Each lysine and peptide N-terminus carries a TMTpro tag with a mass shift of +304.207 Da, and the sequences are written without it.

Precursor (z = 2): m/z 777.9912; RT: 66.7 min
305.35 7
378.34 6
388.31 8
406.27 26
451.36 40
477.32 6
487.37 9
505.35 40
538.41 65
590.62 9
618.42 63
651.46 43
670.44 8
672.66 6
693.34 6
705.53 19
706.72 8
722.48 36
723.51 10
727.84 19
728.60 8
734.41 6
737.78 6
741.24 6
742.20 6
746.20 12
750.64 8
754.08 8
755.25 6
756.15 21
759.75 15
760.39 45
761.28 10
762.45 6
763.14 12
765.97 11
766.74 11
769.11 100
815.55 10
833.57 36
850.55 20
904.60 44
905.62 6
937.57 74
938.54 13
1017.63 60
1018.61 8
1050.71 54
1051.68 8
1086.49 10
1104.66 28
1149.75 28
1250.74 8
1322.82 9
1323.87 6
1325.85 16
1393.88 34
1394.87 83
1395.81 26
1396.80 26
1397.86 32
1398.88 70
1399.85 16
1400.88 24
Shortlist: {"TVISQALSK": 0.99}
Mods: only the fixed ones; Mass error: +2.6 ppm; Share of listed intensity explained: 58%; Bonds covered: 8 of 8; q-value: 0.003
Peak labels:
305.35 7 unassigned
378.34 6 a1
388.31 8 unassigned
406.27 26 b1
451.36 40 y1
477.32 6 a2
487.37 9 b2-H2O
505.35 40 b2
538.41 65 y2
590.62 9 unassigned
618.42 63 b3
651.46 43 y3
670.44 8 unassigned
672.66 6 unassigned
693.34 6 unassigned
705.53 19 b4
706.72 8 b4 13C
722.48 36 y4
723.51 10 y4 13C
727.84 19 unassigned
728.60 8 unassigned
734.41 6 unassigned
737.78 6 unassigned
741.24 6 unassigned
742.20 6 unassigned
746.20 12 unassigned
750.64 8 unassigned
754.08 8 unassigned
755.25 6 unassigned
756.15 21 unassigned
759.75 15 unassigned
760.39 45 unassigned
761.28 10 unassigned
762.45 6 unassigned
763.14 12 unassigned
765.97 11 unassigned
766.74 11 unassigned
769.11 100 precursor-H2O 2+
815.55 10 b5-H2O
833.57 36 b5
850.55 20 y5
904.60 44 b6
905.62 6 b6 13C
937.57 74 y6
938.54 13 y6 13C
1017.63 60 b7
1018.61 8 b7 13C
1050.71 54 y7
1051.68 8 y7 13C
1086.49 10 unassigned
1104.66 28 b8
1149.75 28 y8
1250.74 8 unassigned
1322.82 9 unassigned
1323.87 6 unassigned
1325.85 16 unassigned
1393.88 34 unassigned
1394.87 83 unassigned
1395.81 26 unassigned
1396.80 26 unassigned
1397.86 32 unassigned
1398.88 70 unassigned
1399.85 16 unassigned
1400.88 24 unassigned

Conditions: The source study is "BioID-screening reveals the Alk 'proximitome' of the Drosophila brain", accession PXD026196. Source species: Drosophila melanogaster. The sample: material: larval brain; extract: streptavidin pull-down of biotinylated proteins. The peptides come from proteins digested with trypsin. The instrument was Orbitrap Fusion Lumos, and the fragmentation method was CID. Low-resolution MS/MS; allow 0.5 m/z on fragment masses.